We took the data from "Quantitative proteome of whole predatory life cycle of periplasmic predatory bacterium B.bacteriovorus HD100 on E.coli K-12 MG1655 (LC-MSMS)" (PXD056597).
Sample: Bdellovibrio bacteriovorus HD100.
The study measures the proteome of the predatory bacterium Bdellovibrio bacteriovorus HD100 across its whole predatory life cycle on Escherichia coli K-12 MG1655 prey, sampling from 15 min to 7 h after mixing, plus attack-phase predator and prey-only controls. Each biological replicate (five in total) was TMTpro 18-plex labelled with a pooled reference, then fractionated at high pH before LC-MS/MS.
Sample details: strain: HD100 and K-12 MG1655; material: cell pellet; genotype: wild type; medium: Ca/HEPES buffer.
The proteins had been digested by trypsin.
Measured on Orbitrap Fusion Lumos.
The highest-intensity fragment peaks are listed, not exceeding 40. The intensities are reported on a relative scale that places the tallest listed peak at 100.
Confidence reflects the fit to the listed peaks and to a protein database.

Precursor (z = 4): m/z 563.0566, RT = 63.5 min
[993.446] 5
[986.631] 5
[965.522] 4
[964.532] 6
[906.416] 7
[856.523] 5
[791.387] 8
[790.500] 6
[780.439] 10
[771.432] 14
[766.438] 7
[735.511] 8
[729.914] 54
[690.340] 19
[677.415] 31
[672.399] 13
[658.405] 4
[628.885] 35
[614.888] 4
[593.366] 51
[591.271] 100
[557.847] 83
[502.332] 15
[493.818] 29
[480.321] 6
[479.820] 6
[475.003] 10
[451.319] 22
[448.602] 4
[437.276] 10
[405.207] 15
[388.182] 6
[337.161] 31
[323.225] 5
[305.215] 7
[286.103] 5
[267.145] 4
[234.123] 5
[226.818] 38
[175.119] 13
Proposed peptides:
#1 (+304.21)-LRELGIQAASDTVGETER: 0.99
Modified residues: a TMTpro tag on the N-terminus; Precursor error: -0.5 ppm; Intensity explained: 73%; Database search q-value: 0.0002; Precursor neutral mass: 2248.197 Da; Stretches of unproven order: L1-G5, G14-E15, T16-E17
Assigned peaks: 175.12 y1; 305.22 intact tag; 337.16 y6-17(2+); 388.18 y3-17; 405.21 y3; 437.28 b5(2+); 493.82 b6(2+); 557.85 b7(2+); 591.27 y5; 593.37 b8(2+); 628.89 b9(2+); 672.40 b10(2+); 690.34 y6; 729.91 b11(2+); 771.43 b12-18(2+); 780.44 b12(2+); 791.39 y7; 856.52 b5-17; 906.42 y8; 986.63 b6; 993.45 y9